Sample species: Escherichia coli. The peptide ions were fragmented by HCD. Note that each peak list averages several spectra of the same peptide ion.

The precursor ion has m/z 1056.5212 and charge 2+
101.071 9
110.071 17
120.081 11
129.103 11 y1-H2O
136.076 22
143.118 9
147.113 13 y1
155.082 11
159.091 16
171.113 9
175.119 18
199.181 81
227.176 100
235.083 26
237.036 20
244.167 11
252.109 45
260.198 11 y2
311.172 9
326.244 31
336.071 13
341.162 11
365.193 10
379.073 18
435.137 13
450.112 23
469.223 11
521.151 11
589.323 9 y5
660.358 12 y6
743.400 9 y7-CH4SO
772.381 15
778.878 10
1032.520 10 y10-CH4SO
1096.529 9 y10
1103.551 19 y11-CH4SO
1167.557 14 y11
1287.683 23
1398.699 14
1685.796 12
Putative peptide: (bz)-IIVAC(cam)GGAVATSTM(ox)AAEEIK (confidence 90%)
Matched intensity: 16%
Bonds covered: 6 of 19
Species: Escherichia coli
Order taken from the database: I1-V9, T11-M14, A16-E18